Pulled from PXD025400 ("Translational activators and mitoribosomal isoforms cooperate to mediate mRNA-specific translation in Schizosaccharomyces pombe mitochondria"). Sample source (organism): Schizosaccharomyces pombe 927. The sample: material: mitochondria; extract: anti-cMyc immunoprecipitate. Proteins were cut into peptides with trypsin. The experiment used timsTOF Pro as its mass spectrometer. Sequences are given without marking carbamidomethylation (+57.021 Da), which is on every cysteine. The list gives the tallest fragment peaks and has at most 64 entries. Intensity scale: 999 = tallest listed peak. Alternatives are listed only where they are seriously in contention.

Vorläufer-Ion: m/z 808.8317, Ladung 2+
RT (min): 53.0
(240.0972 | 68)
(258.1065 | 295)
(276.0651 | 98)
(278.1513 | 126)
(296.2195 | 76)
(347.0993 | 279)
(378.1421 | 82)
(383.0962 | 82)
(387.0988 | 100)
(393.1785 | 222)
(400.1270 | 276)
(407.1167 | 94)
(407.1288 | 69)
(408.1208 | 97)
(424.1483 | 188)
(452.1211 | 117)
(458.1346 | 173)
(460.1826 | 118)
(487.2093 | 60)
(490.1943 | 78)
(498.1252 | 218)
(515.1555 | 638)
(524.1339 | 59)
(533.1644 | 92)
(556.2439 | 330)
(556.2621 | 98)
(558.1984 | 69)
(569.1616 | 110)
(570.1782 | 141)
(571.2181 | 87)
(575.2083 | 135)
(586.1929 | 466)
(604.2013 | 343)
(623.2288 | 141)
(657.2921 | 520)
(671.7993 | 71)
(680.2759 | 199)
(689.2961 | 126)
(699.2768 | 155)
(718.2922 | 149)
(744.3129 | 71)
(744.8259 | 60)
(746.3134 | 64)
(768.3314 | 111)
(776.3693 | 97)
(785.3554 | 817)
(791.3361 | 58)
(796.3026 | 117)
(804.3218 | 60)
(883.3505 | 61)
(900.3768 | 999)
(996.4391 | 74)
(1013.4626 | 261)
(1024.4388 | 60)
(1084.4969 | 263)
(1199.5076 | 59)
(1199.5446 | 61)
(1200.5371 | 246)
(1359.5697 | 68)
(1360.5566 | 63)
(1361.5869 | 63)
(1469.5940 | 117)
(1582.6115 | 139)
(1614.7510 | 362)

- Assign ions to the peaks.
  278.1513  y2
393.1785  y3
556.2439  y4
657.2921  y5
785.3554  y6
900.3768  y7
1013.4626  y8
1084.4969  y9
1199.5076  y10
1359.5697  y11
680.2759  y11^2
744.3129  y12^2
258.1065  b2
533.1644  b4
604.2013  b5
768.3314  y6-NH3
883.3505  y7-NH3
996.4391  y8-NH3
1469.5940  y12-H2O
240.0972  b2-H2O
400.1270  b3-H2O
515.1555  b4-H2O
586.1929  b5-H2O
699.2768  b6-H2O
276.0651  internal CD
347.0993  internal CDA
460.1826  internal CDAI

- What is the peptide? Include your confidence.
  {"EQCDAIDQTYDMK": "very strong, 99%"}

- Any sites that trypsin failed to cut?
  It has none.

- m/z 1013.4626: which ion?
  Assignment for m/z 1013.4626: y8, i.e. the last 8 residues (IDQTYDMK), charge 1+.

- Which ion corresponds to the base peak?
  The identity of the m/z 900.3768 peak is y7: the last 7 residues (DQTYDMK), charge 1+.

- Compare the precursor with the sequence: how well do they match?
  m/z calculated: 808.8320. Resulting error: -0.4 ppm.